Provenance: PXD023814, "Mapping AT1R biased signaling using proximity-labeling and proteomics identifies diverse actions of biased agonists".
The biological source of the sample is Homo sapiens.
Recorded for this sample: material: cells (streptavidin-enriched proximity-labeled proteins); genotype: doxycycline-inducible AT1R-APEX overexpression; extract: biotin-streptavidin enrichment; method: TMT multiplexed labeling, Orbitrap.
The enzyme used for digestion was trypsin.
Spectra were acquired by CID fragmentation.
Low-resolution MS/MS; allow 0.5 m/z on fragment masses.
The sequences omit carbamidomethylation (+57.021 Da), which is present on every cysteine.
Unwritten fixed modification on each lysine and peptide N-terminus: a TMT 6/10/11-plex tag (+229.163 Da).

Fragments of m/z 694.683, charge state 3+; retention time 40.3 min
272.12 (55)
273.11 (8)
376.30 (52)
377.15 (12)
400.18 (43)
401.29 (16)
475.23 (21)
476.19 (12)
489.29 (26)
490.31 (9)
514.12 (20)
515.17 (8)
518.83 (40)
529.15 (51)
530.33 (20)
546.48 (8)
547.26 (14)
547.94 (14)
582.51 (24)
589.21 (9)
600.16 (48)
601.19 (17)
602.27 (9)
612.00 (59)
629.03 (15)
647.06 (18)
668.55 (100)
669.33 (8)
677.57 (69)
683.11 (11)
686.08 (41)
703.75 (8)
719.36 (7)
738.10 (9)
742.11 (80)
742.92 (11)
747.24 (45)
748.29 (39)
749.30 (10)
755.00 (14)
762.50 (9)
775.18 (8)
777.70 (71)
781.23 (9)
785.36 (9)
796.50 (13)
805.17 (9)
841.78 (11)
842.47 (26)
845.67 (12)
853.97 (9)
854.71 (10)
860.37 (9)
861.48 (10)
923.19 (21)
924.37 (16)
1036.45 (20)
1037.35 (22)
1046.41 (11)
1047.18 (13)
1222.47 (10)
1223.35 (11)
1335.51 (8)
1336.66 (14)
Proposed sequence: TGDAYDAIGELFAEQPR
Reliability: very high, 99%
Alternative assignments: -
Modified residues: only the fixed ones
Formula: C89[13C]4H141N22[15N]O31
Bonds covered: 10 of 16
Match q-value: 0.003
Protein match: Sorting nexin-18 (SNX18, Q96RF0)
Species: Homo sapiens
Measured neutral mass: 2081.027 Da
Specificity: one end was not made by the enzyme
Residues the ladder does not order: T1-A4, Y5-A7, P16-R17
Interpreted peaks:
* 272.12 = y2
* 400.18 = y3
* 401.29 = y3 isotope
* 475.23 = a3
* 518.83 = b8^2
* 529.15 = y4
* 530.33 = y4 isotope
* 547.26 = b9^2
* 600.16 = y5
* 601.19 = y5 isotope
* 612.00 = b10^2
* 668.55 = b11^2
* 719.36 = b5-H2O
* 742.11 = b12^2
* 747.24 = y6
* 755.00 = y13^2
* 777.70 = b13^2
* 841.78 = b14^2
* 860.37 = y7
* 923.19 = b7
* 924.37 = b7 isotope
* 1036.45 = b8
* 1046.41 = y9
* 1222.47 = b10
* 1335.51 = b11